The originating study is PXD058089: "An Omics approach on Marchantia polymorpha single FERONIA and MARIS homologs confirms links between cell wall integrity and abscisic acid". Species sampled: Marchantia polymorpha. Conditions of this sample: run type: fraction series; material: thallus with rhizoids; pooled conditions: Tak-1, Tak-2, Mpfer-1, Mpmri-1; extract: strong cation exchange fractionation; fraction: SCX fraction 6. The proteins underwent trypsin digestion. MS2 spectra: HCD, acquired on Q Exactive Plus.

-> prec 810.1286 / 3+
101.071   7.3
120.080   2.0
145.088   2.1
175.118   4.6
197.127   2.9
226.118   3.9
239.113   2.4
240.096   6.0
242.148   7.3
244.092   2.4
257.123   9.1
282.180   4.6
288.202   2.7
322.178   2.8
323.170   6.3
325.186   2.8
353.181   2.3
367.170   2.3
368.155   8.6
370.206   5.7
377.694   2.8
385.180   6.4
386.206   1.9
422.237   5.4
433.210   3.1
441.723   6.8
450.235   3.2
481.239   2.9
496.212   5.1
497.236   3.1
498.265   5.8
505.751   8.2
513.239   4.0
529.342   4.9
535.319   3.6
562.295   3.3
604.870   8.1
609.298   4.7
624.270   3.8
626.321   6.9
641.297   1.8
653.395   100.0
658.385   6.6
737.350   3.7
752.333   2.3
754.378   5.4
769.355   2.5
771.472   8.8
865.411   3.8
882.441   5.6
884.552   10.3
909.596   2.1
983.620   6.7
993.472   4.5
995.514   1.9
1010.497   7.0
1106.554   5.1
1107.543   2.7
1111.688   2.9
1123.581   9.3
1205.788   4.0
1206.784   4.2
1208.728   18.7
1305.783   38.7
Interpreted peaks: 175.118 (y1); 288.202 (y2); 529.342 (y4); 658.385 (y5); 771.472 (y6); 884.552 (y7); 983.620 (y8); 1111.688 (y9); 1208.728 (y10); 604.870 (y10²⁺); 1305.783 (y11); 653.395 (y11²⁺); 242.148 (b2); 370.206 (b3); 498.265 (b4); 626.321 (b5); 754.378 (b6); 882.441 (b7); 1010.497 (b8); 1123.581 (b9); 353.181 (b3-NH3); 481.239 (b4-NH3); 609.298 (b5-NH3); 737.350 (b6-NH3); 865.411 (b7-NH3); 993.472 (b8-NH3); 1106.554 (b9-NH3); 226.118 (internal PQ); 257.123 (internal QQ); 323.170 (internal PPQ); 325.186 (internal PQV); 385.180 (internal QQQ); 422.237 (internal PPQV); 513.239 (internal QQQQ); 535.319 (internal PPQVL); 101.071 (Imm-Q)
Rank 1: LQQQQQQQLPPQVLLEQLLR
Match confidence: 99%
Lower-ranked matches: none found
Chemical formula: C107H182N32O32
Calculated monoisotopic mass: 2427.3598 Da
Explained intensity: 78%
Cleavages seen: 17 of 19
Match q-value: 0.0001
Source protein: GYF domain-containing protein (AXG93_1962s1710, A0A176WEG7)
Protein's organism: Marchantia polymorpha
Neutral mass: 2427.364 Da